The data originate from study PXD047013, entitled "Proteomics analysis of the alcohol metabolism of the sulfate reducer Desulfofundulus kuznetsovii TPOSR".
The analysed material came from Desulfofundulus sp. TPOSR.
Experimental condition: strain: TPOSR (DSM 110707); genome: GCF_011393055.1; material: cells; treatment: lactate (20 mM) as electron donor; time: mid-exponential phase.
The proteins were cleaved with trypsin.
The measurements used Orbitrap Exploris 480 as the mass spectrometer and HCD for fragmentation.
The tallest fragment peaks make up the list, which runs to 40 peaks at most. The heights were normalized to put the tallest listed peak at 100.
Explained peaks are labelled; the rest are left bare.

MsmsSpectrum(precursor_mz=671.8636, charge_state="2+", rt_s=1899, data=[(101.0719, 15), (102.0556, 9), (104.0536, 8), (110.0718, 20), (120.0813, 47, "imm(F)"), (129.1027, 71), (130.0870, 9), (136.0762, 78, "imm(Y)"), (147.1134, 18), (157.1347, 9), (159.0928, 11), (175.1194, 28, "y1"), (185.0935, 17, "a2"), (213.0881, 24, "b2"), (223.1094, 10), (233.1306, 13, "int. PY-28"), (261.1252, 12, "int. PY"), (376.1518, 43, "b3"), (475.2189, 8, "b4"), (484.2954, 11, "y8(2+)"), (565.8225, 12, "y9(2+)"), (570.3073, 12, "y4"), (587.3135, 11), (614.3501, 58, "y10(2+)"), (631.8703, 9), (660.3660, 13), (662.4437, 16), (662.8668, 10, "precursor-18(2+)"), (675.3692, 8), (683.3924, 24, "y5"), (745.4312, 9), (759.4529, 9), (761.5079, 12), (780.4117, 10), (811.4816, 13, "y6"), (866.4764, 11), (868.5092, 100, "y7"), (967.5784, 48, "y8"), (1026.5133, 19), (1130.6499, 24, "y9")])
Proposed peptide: DPYVGKLTFFR [99%]
Mods: none; Elemental formula: C65H95N15O16; Monoisotopic mass: 1341.7081 Da; Share of listed intensity explained: 66%; Backbone bonds with an ion: 8 of 10; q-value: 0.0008; Residues the ladder does not order: T8-F10